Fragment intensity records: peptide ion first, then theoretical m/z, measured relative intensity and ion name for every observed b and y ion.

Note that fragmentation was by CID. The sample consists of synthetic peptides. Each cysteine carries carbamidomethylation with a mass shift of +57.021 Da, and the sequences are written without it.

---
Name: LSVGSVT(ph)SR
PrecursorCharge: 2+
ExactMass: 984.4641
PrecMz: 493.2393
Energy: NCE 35
MZ: [175.1190, 201.1234, 262.1510, 271.6203, 300.1918, 315.1364, 343.6471, 357.2133, 393.1813, 436.6973, 443.1650, 444.2453, 542.2334, 543.3137, 629.2654, 686.2869, 724.3277, 785.3553, 872.3873]
rel_int: [3, 18, 14, 1, 3, 1, 2, 9, 100, 12, 17, 89, 16, 7, 23, 81, 2, 39, 8]
ion: ["y1", "b2", "y2", "y4^2", "b3", "y5^2", "y6^2", "b4", "y7^2", "y8^2", "y3", "b5", "y4", "b6", "y5", "y6", "b7", "y7", "y8"]

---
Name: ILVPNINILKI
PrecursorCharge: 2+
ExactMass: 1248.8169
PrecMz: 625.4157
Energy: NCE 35
MZ: [227.1754, 260.1969, 326.2438, 373.2809, 423.2966, 462.7975, 512.3317, 537.3395, 559.8684, 568.8737, 600.4079, 650.4236, 764.4665, 877.5505, 924.5877, 990.6346, 1023.6561]
rel_int: [34, 4, 19, 2, 1, 18, 40, 4, 3, 1, 2, 3, 2, 3, 100, 10, 21]
ion: ["b2", "y2", "b3", "y3", "b4", "y8^2", "y9^2", "b5", "b10^2", "y10^2", "y5", "b6", "b7", "b8", "y8", "b9", "y9"]

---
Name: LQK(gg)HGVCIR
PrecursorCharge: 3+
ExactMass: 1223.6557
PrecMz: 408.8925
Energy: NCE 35
MZ: [175.1190, 224.6205, 242.1499, 274.1547, 288.2030, 302.6654, 311.1770, 339.6877, 371.1949, 389.2219, 448.2337, 469.2373, 484.2878, 492.2638, 525.7793, 547.3021, 556.2931, 604.3235, 621.3467, 741.3824]
rel_int: [7, 9, 18, 1, 19, 5, 16, 2, 95, 10, 24, 4, 4, 100, 3, 26, 65, 35, 4, 5]
ion: ["y1", "y3^2", "b2", "y4^2", "y2", "y5^2", "b4^2", "b5^2", "y6^2", "b6^2", "y3", "b7^2", "b3", "y7^2", "b8^2", "y4", "y8^2", "y5", "b4", "y6"]

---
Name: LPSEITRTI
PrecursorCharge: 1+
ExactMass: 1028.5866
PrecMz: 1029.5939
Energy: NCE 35
MZ: [389.2507, 427.2187, 490.2984, 540.3028, 603.3824, 641.3505, 732.4250, 797.4516, 819.4570, 898.4993, 916.5098]
rel_int: [3, 11, 7, 8, 30, 4, 7, 36, 20, 18, 100]
ion: ["y3", "b4", "y4", "b5", "y5", "b6", "y6", "b7", "y7", "b8", "y8"]

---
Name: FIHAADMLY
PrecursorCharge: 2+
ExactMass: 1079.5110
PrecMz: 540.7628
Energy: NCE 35
MZ: [182.0812, 295.1652, 393.6838, 398.2187, 426.2057, 450.2258, 655.3198, 786.3604, 899.4444]
rel_int: [31, 8, 3, 2, 3, 40, 5, 22, 100]
ion: ["y1", "y2", "b7^2", "b3", "y3", "b8^2", "b6", "b7", "b8"]

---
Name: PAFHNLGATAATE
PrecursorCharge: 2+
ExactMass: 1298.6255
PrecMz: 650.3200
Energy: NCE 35
MZ: [249.1081, 316.1656, 320.1452, 391.1823, 404.7086, 453.2245, 455.2325, 490.7511, 492.2300, 492.7409, 526.2696, 563.2672, 566.2751, 576.7935, 601.7936, 620.2886, 680.3515, 733.3727, 737.3729, 808.4100, 847.4156, 909.4577, 980.4948, 984.4745, 1051.5320, 1131.5430, 1152.5796]
rel_int: [24, 2, 8, 6, 2, 5, 8, 25, 17, 4, 57, 12, 4, 100, 5, 17, 17, 5, 8, 36, 5, 21, 25, 4, 58, 2, 3]
ion: ["y2", "b3", "y3", "y4", "b8^2", "b4", "b9^2", "b10^2", "y5", "y10^2", "b11^2", "y6", "y11^2", "b12^2", "y12^2", "y7", "b6", "y8", "b7", "b8", "y9", "b9", "b10", "y10", "b11", "y11", "b12"]